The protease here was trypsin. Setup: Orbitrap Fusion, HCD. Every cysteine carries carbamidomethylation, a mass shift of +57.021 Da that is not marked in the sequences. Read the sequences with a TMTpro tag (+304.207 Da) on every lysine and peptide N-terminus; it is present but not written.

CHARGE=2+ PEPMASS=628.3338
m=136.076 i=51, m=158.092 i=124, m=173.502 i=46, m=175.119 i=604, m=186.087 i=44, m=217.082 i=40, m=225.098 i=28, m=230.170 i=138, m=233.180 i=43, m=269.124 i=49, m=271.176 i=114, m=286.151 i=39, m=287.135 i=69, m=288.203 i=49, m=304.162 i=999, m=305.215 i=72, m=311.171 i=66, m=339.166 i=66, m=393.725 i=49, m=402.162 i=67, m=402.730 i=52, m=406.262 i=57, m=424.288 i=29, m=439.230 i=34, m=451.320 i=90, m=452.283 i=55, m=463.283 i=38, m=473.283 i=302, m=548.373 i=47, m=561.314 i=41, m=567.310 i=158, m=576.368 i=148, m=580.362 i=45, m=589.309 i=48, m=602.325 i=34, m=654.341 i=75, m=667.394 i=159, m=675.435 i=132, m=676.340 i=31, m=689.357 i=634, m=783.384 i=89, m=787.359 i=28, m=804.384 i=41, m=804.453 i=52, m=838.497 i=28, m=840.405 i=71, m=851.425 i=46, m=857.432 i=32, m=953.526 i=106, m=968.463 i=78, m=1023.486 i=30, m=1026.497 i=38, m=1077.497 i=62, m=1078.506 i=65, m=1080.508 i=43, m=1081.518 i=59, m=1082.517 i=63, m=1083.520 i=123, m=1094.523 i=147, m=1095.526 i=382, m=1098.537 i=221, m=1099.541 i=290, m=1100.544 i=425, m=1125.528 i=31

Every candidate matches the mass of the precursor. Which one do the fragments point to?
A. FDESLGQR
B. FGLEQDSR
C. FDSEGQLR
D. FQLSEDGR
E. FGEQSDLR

C

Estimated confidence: 0.99
Fragment assignments: y(1)+ 175.119; y(2)+ 288.203; y(4)+ 473.283; y(5)+ 602.325; y(6)+ 689.357; y(7)+ 804.384; b(1)+ 452.283; b(2)+ 567.310; b(3)+ 654.341; b(4)+ 783.384; b(5)+ 840.405; b(6)+ 968.463; y(1)-NH3+ 158.092; y(2)-NH3+ 271.176; y(7)-NH3+ 787.359; a(1)+ 424.288; internal SEGQ 402.162; intact tag 305.215
Likely interfering peptide: TGLVYDER, 2+, precursor 628.84. Ions: y(2)+ 304.162; b(2)+ 463.283; b(3)+ 576.368; b(4)+ 675.435; b(5)+ 838.497; y(7)+ 851.425; b(6)+ 953.526